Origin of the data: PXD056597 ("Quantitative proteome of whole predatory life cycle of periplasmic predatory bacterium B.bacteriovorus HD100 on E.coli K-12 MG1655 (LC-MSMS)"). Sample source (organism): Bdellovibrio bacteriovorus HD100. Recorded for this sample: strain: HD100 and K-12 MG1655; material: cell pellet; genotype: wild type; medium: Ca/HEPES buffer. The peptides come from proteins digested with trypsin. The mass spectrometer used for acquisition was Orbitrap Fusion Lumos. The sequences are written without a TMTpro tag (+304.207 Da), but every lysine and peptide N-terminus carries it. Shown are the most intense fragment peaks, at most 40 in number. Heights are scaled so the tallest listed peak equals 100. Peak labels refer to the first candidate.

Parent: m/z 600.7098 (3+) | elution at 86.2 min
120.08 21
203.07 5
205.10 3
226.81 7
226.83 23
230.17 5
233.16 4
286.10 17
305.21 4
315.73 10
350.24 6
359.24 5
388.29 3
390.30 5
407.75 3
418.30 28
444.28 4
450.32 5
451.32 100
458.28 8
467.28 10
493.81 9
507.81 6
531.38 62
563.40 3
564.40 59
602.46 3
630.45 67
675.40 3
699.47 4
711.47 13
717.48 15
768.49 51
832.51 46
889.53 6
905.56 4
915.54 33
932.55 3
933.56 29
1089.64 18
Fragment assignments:
451.32	y1
630.45	b3
531.38	b2
564.40	y2
768.49	y4
832.51	b5
915.54	b6-H2O
933.56	b6
418.30	b1
120.08	imm F
1089.64	b8
717.48	b4
711.47	y3
390.30	a1
203.07	internal SD
305.21	tag ion
699.47	b4-H2O
905.56	a6
602.46	a3
205.10	internal GF
Putative IDs:
- ILVSDTVGFIK (almost certain)
PTMs: only the fixed ones
Calculated monoisotopic mass: 1799.1054 Da
Precursor mass error: +1.2 ppm
Matched intensity: 80%
Backbone bonds with an ion: 10 of 10
Protein: GTPase HflX (hflX, Q6MIB6)
Location: 299-309
Protein's organism: Bdellovibrio bacteriovorus
Measured neutral mass: 1799.108 Da
Residues the ladder does not order: none